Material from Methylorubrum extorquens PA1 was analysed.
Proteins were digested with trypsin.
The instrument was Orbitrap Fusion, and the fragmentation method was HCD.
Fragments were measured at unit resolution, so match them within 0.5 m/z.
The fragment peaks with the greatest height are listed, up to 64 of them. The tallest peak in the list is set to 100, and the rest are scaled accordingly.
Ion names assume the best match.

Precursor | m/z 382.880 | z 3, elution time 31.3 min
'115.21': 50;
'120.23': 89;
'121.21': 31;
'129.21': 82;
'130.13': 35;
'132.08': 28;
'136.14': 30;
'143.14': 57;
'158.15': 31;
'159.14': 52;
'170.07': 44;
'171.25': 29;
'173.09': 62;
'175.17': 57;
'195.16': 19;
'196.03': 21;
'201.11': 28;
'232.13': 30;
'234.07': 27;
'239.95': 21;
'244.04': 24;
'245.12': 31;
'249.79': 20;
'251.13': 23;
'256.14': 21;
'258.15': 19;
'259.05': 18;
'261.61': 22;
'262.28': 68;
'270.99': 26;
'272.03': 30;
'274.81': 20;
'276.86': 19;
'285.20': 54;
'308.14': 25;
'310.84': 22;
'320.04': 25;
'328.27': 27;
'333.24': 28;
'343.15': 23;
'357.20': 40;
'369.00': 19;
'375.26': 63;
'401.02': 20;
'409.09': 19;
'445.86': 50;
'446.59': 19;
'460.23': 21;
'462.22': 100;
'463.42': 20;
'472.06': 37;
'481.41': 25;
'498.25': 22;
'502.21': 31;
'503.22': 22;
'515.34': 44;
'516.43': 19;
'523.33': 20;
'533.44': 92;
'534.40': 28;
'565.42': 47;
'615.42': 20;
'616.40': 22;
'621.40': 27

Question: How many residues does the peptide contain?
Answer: Peptide length = 10 residues.

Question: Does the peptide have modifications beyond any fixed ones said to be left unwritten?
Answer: No modifications to list.

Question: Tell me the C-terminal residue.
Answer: Arginine [R].

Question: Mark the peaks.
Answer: 158.15 (b2 2+ or y1-NH3), 159.14 (W immonium), 175.17 (y1), 262.28 (y2), 375.26 (y3), 462.22 (y4), 463.42 (y4 13C), 498.25 (b4-NH3), 515.34 (b4), 516.43 (b4 13C), 533.44 (y5), 534.40 (y5 13C)

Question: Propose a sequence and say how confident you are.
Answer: WKEAVASLSR
Match confidence: 0.99

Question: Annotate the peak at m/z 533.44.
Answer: m/z 533.44, ion y5, the last 5 residues (ASLSR), charge 1+.

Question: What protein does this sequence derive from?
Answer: Small ribosomal subunit protein bS1 (KEC54_04050, A0AAX3WJV2), residues 364 to 373 (not unique: other genes encoding it, 1).

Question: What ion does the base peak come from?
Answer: That's y4 at m/z 462.22, in other words the last 4 residues (SLSR), charge 1+.

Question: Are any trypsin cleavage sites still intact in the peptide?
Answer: n = 1; after K2.